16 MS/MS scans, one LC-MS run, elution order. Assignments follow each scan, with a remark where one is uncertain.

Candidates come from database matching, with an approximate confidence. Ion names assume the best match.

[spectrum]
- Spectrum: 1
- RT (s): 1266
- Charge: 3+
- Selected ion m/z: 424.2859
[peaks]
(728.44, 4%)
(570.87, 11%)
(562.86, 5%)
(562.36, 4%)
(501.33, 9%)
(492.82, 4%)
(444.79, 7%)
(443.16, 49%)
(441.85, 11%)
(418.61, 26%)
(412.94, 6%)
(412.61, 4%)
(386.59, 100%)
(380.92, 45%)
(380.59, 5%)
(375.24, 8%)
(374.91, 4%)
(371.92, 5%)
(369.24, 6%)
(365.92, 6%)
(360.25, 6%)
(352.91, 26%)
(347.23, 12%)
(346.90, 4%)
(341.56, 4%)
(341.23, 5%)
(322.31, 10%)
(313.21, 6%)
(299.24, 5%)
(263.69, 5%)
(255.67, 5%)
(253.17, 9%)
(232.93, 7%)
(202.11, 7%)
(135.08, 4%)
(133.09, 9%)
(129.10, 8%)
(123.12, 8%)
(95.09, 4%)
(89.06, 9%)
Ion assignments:
501.33	y8++
386.59	y9+++ +R
263.69	b4++
728.44	y6-NH3
492.82	y8-NH3++
570.87	y9-NH3++
253.17	b2-NH3
418.61	precursor-NH3+++
Peptide call: IRKKSLRRTL - low
Measured neutral mass: 1269.836 Da

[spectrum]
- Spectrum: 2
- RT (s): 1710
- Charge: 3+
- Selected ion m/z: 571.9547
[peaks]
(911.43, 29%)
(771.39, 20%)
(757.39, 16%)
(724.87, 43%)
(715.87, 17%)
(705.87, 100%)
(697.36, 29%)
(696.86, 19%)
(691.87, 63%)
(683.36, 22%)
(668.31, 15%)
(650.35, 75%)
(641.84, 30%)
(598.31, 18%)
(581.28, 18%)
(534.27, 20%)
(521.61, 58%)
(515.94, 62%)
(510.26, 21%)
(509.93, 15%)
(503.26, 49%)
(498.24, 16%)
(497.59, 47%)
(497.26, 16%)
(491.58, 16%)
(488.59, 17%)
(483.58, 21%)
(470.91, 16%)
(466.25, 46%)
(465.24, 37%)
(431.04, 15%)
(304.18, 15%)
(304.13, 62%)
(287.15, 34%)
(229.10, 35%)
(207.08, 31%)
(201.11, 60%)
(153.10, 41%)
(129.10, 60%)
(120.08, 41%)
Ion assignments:
207.08	y2 +MG
304.13	y3 +P
304.18	b2 +FR
581.28	b4 +YN
668.31	b5 +S
911.43	b7 +KD
534.27	b8++ +R
641.84	b10++ +KS
705.87	b11++ +Q
287.15	b2-NH3
696.86	b11-H2O++
697.36	b11-NH3++
120.08	immonium F
Peptide call: FRYNSKDRKSQPMG - high
Species: Homo sapiens; Measured neutral mass: 1712.842 Da

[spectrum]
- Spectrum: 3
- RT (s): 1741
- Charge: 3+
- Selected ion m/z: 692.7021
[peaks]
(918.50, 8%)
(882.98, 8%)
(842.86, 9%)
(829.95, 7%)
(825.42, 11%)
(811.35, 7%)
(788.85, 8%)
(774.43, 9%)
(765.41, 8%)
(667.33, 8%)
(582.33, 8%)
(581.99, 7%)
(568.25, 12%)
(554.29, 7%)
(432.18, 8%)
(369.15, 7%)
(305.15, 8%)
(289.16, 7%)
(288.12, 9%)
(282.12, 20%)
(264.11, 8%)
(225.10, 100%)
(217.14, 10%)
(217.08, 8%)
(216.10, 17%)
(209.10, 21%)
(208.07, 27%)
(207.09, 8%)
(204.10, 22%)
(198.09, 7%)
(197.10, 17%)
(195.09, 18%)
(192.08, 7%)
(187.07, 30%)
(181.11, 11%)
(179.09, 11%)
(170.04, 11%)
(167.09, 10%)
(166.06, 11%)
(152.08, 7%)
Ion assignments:
204.10	y2 +NA
305.15	y3 +T
225.10	b2 +SH
282.12	b3 +G
369.15	b4 +S
568.25	b6 +AQ
667.33	b7 +V
829.95	b17++
187.07	y2-NH3
288.12	y3-NH3
207.09	b2-H2O
264.11	b3-H2O
197.10	a2
167.09	int. HG-CO
195.09	int. HG
198.09	int. TN-H2O
216.10	int. TN
Peptide call: SHGSAQVKGHGKKVADALTNA - fairly high
Species: Homo sapiens; Measured neutral mass: 2075.084 Da

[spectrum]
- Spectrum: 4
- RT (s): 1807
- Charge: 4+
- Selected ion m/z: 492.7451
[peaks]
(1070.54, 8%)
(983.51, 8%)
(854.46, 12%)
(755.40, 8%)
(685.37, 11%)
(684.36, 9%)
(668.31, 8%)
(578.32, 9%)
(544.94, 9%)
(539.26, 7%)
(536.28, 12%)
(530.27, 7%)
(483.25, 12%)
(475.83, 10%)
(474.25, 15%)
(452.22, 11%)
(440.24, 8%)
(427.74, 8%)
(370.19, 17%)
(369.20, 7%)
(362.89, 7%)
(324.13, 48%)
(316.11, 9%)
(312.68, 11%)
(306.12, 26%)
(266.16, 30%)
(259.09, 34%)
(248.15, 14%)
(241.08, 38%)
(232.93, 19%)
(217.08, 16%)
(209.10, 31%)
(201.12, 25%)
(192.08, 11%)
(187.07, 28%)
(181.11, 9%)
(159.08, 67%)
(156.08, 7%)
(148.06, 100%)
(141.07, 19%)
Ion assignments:
148.06	y1 +E
187.07	b2 +DA
324.13	b3 +H
452.22	b4 +K
539.26	b5 +S
259.09	y2-H2O
316.11	y3-H2O
306.12	b3-H2O
159.08	a2
181.11	int. AH-CO
209.10	int. AH
217.08	int. SE
266.16	int. HK
Peptide call: DAHKSEVAHRFKDLGEE - fairly high
Species: Homo sapiens; Measured neutral mass: 1966.951 Da

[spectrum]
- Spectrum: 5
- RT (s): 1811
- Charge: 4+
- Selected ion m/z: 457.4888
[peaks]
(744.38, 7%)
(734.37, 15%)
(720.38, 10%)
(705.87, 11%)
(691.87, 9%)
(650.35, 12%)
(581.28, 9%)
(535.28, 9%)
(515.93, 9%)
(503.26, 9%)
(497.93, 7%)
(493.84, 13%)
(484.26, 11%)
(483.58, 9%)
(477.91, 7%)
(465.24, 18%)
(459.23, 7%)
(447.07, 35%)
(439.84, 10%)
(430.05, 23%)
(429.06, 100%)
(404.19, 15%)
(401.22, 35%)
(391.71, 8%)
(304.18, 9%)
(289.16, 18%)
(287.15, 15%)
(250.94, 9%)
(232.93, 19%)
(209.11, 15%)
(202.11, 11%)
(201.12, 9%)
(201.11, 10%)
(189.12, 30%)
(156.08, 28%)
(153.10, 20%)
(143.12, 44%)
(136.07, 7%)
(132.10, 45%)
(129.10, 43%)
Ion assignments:
132.10	y1 +L
189.12	y2 +G
304.18	b2 +FR
581.28	b4 +YN
705.87	b11++
503.26	b12+++ +P
287.15	b2-NH3
136.07	immonium Y
Peptide call: FRYNSKDRKSQPMGL - fairly high
Species: Homo sapiens; Measured neutral mass: 1825.926 Da

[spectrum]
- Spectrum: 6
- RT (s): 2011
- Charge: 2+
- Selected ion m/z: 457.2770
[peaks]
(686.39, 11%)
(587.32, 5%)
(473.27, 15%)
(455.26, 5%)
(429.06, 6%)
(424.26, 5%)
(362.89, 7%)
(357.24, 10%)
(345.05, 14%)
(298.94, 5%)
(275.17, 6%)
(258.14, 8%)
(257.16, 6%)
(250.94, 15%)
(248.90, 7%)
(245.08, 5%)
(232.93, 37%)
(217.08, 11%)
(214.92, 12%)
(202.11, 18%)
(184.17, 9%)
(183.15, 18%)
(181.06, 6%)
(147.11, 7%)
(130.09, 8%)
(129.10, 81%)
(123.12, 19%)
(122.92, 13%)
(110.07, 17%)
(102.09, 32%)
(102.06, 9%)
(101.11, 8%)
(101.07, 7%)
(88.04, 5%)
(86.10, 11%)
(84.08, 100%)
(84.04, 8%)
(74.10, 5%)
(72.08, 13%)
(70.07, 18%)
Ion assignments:
147.11	y1 +K
275.17	y2 +Q
473.27	y4 +PT
587.32	y5 +N
686.39	y6 +V
129.10	y1-H2O
130.09	y1-NH3
257.16	y2-H2O
258.14	y2-NH3
455.26	y4-H2O
424.26	b4-NH3
101.11	a1
70.07	immonium P
72.08	immonium V
84.04	immonium Q-NH3
84.08	immonium K-NH3
101.07	immonium Q
Peptide call: KVVNPTQK - high
Measured neutral mass: 912.539 Da

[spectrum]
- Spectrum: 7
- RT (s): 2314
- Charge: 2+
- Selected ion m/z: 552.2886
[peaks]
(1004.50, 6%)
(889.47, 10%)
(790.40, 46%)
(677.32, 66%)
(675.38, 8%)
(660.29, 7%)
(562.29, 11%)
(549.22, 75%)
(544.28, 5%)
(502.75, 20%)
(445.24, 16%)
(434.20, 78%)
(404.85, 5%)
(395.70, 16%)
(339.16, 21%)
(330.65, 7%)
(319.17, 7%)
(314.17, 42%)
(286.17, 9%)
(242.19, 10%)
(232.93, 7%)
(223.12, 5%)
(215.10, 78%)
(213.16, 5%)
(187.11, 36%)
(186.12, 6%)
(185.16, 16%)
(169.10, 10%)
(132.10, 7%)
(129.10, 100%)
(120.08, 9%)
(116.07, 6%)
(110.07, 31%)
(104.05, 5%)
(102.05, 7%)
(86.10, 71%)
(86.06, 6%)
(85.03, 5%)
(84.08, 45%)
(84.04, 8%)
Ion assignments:
434.20	y4
549.22	y5 +D
677.32	y6 +K
339.16	y6++
790.40	y7 +L
395.70	y7++
889.47	y8 +V
445.24	y8++
1004.50	y9 +D
502.75	y9++
215.10	b2 +VD
314.17	b3 +V
660.29	y6-NH3
330.65	y6-NH3++
187.11	a2
286.17	a3
185.16	int. VL-CO
213.16	int. VL
242.19	int. LK
84.08	immonium K-NH3
86.10	immonium L/I
Peptide call: VDVLKDSGRD - high
Species: Homo sapiens; Measured neutral mass: 1102.563 Da

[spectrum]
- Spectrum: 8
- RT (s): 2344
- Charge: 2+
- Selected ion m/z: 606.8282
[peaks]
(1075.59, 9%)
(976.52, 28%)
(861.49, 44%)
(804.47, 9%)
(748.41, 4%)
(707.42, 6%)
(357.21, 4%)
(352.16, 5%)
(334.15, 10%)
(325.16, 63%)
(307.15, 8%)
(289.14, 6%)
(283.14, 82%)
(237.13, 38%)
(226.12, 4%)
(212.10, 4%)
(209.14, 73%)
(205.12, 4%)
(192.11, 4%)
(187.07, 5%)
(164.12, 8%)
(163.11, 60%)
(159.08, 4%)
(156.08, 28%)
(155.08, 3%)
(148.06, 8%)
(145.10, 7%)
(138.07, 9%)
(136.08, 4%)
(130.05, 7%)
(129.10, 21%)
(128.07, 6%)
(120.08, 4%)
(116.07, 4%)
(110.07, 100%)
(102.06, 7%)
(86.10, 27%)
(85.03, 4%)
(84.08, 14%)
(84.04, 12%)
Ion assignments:
357.21	y3 +PQL
707.42	y6 +PPR
804.47	y7 +P
861.49	y8 +G
976.52	y9 +D
1075.59	y10 +V
237.13	b2 +HV
352.16	b3 +D
334.15	b3-H2O
209.14	a2
155.08	int. GP
226.12	int. PQ
84.04	immonium Q-NH3
86.10	immonium L/I
110.07	immonium H
Peptide call: HVDGPPPRPQL - high
Species: Homo sapiens; Measured neutral mass: 1211.642 Da

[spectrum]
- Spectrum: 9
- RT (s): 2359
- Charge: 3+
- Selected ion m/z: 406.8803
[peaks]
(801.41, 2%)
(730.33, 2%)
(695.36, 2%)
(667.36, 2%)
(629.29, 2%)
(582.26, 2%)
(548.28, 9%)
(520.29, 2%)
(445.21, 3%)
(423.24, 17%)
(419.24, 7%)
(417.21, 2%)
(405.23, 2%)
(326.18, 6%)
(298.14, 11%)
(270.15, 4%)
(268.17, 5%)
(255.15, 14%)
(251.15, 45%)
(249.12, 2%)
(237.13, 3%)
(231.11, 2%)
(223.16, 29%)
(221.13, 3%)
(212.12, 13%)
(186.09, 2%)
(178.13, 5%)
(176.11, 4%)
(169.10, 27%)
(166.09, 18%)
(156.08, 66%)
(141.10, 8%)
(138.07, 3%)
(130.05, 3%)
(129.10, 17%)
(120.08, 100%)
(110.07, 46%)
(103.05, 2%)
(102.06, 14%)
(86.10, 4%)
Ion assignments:
156.08	y1 +H
255.15	y2 +V
326.18	y3 +A
423.24	y4 +P
212.12	y4++
251.15	b2 +HL
419.24	b4 +PA
548.28	b5 +E
695.36	b6 +F
138.07	y1-H2O
237.13	y2-H2O
405.23	y4-H2O
223.16	a2
520.29	a5
667.36	a6
141.10	int. PA-CO
169.10	int. PA
221.13	int. FT-CO
231.11	int. FT-H2O
249.12	int. FT
268.17	int. PAV
270.15	int. TPA
298.14	int. PAE
417.21	int. FTPA
445.21	int. PAEF
86.10	immonium L/I
102.06	immonium E
110.07	immonium H
120.08	immonium F
Peptide call: HLPAEFTPAVH - high
Species: Homo sapiens; Measured neutral mass: 1217.619 Da

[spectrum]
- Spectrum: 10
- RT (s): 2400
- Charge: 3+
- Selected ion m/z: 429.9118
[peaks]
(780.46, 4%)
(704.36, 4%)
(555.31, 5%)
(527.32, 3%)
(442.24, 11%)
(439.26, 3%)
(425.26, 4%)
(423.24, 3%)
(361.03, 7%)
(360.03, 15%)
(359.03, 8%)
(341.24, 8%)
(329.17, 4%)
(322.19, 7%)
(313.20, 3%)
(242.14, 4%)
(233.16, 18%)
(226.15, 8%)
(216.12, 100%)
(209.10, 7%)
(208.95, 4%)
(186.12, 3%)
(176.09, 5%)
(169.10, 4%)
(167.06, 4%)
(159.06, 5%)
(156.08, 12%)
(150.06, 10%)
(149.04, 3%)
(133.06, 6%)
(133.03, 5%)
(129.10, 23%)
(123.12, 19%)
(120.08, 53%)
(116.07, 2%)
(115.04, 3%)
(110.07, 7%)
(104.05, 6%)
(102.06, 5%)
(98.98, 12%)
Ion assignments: nothing assigned
Peptide call: unknown
Measured neutral mass: 1286.714 Da

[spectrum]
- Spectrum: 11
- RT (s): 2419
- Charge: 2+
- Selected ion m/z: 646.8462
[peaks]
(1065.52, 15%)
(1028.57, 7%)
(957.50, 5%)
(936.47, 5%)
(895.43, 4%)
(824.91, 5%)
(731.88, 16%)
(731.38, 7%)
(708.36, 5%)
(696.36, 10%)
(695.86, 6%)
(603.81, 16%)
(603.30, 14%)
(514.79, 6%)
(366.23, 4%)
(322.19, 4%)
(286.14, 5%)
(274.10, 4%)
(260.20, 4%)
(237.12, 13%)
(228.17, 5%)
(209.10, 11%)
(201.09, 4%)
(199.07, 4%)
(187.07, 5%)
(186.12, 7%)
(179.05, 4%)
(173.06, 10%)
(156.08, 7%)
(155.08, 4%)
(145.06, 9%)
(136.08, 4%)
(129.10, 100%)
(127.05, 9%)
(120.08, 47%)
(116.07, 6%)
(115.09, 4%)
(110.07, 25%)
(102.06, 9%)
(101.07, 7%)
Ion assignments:
237.12	y2 +FA
708.36	y6
936.47	y8 +LD
1065.52	y9 +E
228.17	b2 +VK
957.50	b8
102.06	immonium E
120.08	immonium F
Peptide call: VKELDRDTVFA - fairly high
Species: Homo sapiens; Measured neutral mass: 1291.678 Da

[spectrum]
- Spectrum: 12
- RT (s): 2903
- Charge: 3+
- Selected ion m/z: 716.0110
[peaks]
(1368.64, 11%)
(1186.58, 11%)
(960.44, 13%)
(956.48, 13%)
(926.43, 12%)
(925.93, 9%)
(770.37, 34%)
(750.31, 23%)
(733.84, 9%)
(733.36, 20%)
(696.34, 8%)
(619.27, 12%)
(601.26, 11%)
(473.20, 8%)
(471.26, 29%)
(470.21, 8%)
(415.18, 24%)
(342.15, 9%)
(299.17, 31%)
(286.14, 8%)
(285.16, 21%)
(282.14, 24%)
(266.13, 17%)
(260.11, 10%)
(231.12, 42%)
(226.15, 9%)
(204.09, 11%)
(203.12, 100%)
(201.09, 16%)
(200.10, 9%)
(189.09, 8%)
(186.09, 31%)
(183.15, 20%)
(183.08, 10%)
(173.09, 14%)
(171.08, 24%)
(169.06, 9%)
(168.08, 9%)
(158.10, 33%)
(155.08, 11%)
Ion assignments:
415.18	y3 +HQM
619.27	y5 +GF
750.31	y6 +M
960.44	y8 +PI
231.12	b2 +MV
1186.58	b11
260.11	y2-H2O
203.12	a2
299.17	int. GQL
342.15	int. GFH
470.21	int. GFHQ
473.20	int. MGFH
Peptide call: MVVGQLKADEDPIMGFHQM - fairly high
Species: Homo sapiens; Measured neutral mass: 2145.011 Da

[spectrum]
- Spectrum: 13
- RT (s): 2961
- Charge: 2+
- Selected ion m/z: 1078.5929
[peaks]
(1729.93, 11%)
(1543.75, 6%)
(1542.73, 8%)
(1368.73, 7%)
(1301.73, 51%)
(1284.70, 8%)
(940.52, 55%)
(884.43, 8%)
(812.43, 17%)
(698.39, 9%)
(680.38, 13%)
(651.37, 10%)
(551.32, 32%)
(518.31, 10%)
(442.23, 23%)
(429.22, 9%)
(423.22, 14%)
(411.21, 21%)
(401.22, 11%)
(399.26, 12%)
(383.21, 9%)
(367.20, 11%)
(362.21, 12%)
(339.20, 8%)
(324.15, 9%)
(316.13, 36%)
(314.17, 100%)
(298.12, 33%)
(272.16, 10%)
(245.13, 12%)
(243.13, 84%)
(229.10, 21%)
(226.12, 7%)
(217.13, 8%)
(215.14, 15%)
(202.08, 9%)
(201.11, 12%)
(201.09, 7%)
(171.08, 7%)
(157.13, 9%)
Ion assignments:
362.21	y3 +PFV
1301.73	y11
651.37	y11++
1729.93	y15
243.13	b2 +LE
314.17	b3 +A
1284.70	y11-NH3
215.14	a2
298.12	int. PMS-H2O
316.13	int. PMS
324.15	int. PPE
423.22	int. PPEV
429.22	int. IPMS
518.31	int. KFNK
551.32	int. PPEVK
698.39	int. PPEVKF
Peptide call: LEAIPMSIPPEVKFNKPFV - fairly high
Species: Homo sapiens; Measured neutral mass: 2155.171 Da

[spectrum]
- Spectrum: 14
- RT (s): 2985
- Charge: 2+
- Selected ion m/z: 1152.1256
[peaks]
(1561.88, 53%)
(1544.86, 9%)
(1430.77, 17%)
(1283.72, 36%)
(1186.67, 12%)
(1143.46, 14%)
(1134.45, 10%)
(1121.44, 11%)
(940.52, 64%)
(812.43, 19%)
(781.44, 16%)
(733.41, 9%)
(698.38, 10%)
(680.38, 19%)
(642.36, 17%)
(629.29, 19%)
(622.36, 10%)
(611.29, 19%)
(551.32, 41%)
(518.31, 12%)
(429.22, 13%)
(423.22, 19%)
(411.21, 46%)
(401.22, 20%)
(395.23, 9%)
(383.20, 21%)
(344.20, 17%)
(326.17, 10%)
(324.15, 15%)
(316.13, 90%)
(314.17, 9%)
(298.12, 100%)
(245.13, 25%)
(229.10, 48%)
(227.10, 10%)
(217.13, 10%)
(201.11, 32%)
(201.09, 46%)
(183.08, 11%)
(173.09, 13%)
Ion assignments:
622.36	y5
1561.88	y13
781.44	y13++
201.09	b2 +EA
314.17	b3 +I
629.29	b6 +PMS
1544.86	y13-NH3
183.08	b2-H2O
611.29	b6-H2O
173.09	a2
298.12	int. PMS-H2O
316.13	int. PMS
324.15	int. PPE
326.17	int. PEV
344.20	int. PFV
395.23	int. SIPP
423.22	int. PPEV
518.31	int. KFNK
551.32	int. PPEVK
698.38	int. PPEVKF
Peptide call: EAIPMSIPPEVKFNKPFVFL - fairly high
Species: Homo sapiens; Measured neutral mass: 2302.237 Da

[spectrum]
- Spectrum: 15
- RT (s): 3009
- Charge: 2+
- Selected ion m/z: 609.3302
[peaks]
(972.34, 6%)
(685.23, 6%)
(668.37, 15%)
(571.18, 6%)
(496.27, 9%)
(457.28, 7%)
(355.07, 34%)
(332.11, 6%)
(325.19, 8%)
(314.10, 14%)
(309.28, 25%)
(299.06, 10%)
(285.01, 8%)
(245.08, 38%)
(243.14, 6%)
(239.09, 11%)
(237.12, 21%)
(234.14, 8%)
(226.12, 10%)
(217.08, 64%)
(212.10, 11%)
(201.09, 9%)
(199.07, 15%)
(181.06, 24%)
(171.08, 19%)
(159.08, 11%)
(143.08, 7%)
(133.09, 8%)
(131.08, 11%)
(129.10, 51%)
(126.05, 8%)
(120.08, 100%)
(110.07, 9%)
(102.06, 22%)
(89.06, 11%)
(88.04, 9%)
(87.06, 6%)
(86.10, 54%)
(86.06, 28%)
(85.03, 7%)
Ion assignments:
237.12	y2 +FA
243.14	b2 +NK
457.28	b4 +IT
668.37	b6 +PN
226.12	b2-NH3
87.06	a1
325.19	int. PNL
86.10	immonium L/I
102.06	immonium E
120.08	immonium F
Peptide call: NKITPNLAEFA - medium
Measured neutral mass: 1216.646 Da

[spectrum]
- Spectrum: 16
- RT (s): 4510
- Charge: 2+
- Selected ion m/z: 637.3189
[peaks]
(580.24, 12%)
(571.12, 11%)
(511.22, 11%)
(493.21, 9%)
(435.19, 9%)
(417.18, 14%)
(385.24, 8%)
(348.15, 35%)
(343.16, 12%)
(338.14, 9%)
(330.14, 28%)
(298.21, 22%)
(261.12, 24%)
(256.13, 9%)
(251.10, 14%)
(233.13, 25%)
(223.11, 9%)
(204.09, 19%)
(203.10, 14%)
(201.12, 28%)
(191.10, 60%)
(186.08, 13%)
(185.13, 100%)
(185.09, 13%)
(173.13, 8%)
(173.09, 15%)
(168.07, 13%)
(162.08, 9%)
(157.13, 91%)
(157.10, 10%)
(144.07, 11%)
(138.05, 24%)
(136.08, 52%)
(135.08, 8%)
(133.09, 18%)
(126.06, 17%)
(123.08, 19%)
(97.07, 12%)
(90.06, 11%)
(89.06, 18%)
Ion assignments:
90.06	y1 +A
191.10	y2 +T
185.13	b2 +AL
298.21	b3 +L
385.24	b4 +S
173.09	y2-H2O
157.13	a2
157.10	int. SP-CO
173.13	int. LS-CO
185.09	int. SP
201.12	int. LS
203.10	int. TT
223.11	int. YS-CO
233.13	int. PY-CO
251.10	int. YS
261.12	int. PY
330.14	int. SPY-H2O
338.14	int. SYS
348.15	int. SPY
435.19	int. SPYS
511.22	int. PYSY
136.08	immonium Y
Peptide call: ALLSPYSYSTTA - medium
Measured neutral mass: 1272.623 Da

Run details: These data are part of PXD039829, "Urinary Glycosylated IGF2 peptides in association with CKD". The sample under study is from Homo sapiens. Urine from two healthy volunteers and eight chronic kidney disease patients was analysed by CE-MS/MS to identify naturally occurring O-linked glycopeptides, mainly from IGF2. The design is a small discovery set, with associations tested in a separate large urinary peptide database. The sample: material: urine; method: CE-MS/MS, Orbitrap Velos, positive mode, HCD. The analysis was done without digesting the sample with a protease.